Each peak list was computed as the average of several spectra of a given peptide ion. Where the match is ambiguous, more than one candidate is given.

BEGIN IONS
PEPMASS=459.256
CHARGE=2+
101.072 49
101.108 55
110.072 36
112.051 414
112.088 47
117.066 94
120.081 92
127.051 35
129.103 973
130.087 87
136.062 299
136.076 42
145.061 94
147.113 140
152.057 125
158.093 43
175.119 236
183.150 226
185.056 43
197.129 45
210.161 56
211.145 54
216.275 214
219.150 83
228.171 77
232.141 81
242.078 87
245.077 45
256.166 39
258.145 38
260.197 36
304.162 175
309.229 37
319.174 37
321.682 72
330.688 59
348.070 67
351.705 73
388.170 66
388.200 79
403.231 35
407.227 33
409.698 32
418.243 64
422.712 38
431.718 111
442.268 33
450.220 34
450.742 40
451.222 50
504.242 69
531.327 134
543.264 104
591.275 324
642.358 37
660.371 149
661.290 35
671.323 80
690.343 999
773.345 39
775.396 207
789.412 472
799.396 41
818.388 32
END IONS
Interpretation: KVVSAEER
How sure: 99%
PTMs: none; Intensity explained: 35%; Cleavages seen: 6 of 7; Source protein: ATP-dependent DNA helicase Rep (rep, P09980); Species: Escherichia coli; Residues the ladder does not order: A5-E6
Annotated peaks: 175.119 is y1+ +R, 304.162 is y2+ +E, 504.242 is y4+ +AE, 591.275 is y5+ +S, 690.343 is y6+ +V, 789.412 is y7+ +V, 228.171 is b2+ +KV, 158.093 is y1-NH3+, 210.161 is b2-H2O+, 211.145 is b2-NH3+, 309.229 is b3-H2O+, 101.108 is a1+, 450.742 is precursor-NH3++, 258.145 is int(VSA), 112.088 is imm. R-NH3

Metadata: The material is from Escherichia coli. Tandem mass spectra were obtained by HCD.